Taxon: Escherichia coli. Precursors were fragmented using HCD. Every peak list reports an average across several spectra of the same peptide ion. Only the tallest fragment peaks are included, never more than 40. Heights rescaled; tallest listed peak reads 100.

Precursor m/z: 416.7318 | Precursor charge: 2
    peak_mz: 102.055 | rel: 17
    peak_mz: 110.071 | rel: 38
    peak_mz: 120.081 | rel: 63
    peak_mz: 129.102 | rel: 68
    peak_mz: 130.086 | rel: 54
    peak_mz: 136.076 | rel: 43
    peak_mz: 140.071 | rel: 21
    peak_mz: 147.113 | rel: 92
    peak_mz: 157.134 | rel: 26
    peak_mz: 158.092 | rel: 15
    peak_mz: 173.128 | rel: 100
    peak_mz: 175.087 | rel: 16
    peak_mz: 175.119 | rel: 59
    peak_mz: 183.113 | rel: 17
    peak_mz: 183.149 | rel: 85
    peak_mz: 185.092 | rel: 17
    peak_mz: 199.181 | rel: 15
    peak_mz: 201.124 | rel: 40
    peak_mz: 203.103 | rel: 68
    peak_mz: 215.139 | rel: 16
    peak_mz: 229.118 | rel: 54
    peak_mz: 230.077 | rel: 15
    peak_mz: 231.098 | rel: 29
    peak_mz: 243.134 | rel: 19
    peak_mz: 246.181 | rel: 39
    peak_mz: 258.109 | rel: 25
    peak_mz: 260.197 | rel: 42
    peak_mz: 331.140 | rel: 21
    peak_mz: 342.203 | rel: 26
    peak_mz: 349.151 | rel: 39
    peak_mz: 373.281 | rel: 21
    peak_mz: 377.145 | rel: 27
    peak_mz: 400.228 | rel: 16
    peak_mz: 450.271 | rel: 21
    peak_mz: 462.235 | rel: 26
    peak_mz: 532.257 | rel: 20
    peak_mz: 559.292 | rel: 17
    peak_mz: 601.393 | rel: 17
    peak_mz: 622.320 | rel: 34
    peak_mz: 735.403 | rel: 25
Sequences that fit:
1) PLGDGFVK (99%)
Chemical formula: C39H61N9O11
Matched intensity: 37%
Residues the ladder does not order: G3-D4, G5-F6
Fragment annotation:
147.113  y1 +K
246.181  y2 +V
450.271  y4 +GF
622.320  y6 +GD
735.403  y7 +L
129.102  y1-H2O
130.086  y1-NH3
183.149  a2
230.077  int(GDG)
377.145  int(GDGF)
120.081  imm F